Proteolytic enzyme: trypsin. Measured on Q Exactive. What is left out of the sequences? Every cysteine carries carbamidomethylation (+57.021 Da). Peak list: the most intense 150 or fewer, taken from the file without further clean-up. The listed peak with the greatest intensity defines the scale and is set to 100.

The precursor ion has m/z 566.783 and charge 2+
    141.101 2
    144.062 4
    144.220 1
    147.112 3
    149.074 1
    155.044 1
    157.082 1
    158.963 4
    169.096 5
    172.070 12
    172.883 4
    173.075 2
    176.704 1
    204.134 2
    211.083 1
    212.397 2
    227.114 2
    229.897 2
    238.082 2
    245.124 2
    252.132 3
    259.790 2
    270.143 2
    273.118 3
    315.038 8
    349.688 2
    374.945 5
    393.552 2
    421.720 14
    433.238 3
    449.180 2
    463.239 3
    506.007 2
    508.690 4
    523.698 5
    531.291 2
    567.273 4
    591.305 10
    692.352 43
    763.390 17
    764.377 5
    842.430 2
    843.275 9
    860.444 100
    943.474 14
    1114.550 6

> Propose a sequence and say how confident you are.
GNTPATGTTQGK
Confidence: almost certain
Also possible: none in contention

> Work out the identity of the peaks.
[(147.112, "y1+"), (204.134, "y2+"), (433.238, "y4+"), (591.305, "y6+"), (692.352, "y7+"), (763.390, "y8+"), (860.444, "y9+"), (172.070, "b2+"), (273.118, "b3+"), (842.430, "y9-H2O+"), (421.720, "y9-H2O++"), (943.474, "y10-H2O+"), (155.044, "b2-NH3+"), (245.124, "a3+"), (141.101, "internal PA-CO"), (169.096, "internal PA"), (252.132, "internal TPA-H2O"), (270.143, "internal TPA"), (173.075, "b2+ iso1")]

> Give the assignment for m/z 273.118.
mz=273.118; ion=b3+; description=the first 3 residues (GNT), charge 1+

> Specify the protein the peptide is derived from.
Ribosome-binding protein 1 (RRBP1, Q9P2E9), residues 189 to 200.